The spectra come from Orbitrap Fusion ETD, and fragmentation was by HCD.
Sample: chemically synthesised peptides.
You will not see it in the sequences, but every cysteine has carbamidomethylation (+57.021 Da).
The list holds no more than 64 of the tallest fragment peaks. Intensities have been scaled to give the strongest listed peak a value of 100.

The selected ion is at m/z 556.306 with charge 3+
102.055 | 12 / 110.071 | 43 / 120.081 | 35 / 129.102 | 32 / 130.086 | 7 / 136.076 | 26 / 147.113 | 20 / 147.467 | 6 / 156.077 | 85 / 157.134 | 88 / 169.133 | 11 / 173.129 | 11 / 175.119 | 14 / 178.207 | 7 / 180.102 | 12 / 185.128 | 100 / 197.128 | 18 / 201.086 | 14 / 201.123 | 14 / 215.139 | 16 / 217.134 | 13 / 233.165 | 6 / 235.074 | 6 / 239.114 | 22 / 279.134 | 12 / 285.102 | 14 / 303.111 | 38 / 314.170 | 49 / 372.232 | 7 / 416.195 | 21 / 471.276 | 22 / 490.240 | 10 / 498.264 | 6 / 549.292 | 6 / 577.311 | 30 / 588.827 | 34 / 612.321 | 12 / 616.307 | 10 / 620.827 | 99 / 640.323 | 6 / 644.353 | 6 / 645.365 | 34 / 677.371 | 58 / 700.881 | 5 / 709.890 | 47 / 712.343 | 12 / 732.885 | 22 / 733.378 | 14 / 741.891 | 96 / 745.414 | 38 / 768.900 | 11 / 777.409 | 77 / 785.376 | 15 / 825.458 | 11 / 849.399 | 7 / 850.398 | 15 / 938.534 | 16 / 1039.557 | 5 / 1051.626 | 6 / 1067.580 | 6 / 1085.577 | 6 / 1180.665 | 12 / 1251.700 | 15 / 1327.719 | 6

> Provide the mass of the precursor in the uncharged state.
1665.896 Da. Working: subtract the proton mass 1.00728 from the m/z, then multiply by 3.

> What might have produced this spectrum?
1) IAELSGNRPLTVIM[Oxidation]H - 0.99

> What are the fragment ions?
* 102.055 = E immonium
* 110.071 = H immonium
* 156.077 = y1
* 157.134 = a2
* 173.129 = internal LS-CO
* 185.128 = b2
* 197.128 = internal LT-H2O
* 201.086 = internal AE
* 201.123 = internal LS
* 215.139 = internal LT
* 239.114 = y2-CH4SO
* 285.102 = y2-H2O
* 303.111 = y2
* 314.170 = b3
* 416.195 = y3
* 577.311 = y10++
* 588.827 = y11-CH4SO++
* 612.321 = y11-NH3++
* 616.307 = y5
* 620.827 = y11++
* 645.365 = y12-CH4SO++
* 677.371 = y12++
* 709.890 = y13-CH4SO++
* 732.885 = y13-H2O++
* 733.378 = y13-NH3++
* 741.891 = y13++
* 745.414 = y14-CH4SO++
* 768.900 = y14-NH3++
* 777.409 = y14++
* 1251.700 = b12

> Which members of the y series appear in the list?
y1, y2, y3, y5, y10, y11, y12, y13 and y14.

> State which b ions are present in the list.
b2, b3 and b12.